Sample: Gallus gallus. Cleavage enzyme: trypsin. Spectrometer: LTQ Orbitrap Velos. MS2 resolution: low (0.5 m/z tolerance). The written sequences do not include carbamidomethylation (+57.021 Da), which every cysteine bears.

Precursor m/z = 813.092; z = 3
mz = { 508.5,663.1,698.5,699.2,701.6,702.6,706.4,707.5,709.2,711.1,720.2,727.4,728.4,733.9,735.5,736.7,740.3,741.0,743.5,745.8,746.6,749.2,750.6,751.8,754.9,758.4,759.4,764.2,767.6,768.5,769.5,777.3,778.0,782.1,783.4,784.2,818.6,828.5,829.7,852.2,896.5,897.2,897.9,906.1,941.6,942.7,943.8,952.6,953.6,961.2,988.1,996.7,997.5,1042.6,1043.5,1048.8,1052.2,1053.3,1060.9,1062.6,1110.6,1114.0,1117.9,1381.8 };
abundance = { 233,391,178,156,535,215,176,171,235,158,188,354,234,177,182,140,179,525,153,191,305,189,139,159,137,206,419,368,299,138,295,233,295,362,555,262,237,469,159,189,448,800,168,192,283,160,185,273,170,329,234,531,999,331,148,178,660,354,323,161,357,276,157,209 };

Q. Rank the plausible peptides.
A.
1. FAVQAEGVKQHEATLTFKYNR (99%)

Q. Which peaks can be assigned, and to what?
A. b12 2+ 663.1, b13 2+ 698.5, y5 727.4, y20 3+ 764.2, y13 2+ 818.6, y6 828.5, y15 2+ 896.5, y7 941.6, y7 isotope 942.7, y16 2+ 961.2, y17 2+ 996.7, y8 1042.6, y8 isotope 1043.5, y18 2+ 1060.9

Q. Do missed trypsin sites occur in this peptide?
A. 2 skipped, after K9 and K18.

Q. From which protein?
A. Apolipoprotein B (APOB, A0A8V0XV56), residues 1027 to 1047.

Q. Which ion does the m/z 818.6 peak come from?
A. m/z 818.6 corresponds to y13 2+, i.e. the last 13 residues (KQHEATLTFKYNR), charge 2+.

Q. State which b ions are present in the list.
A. b12 and b13.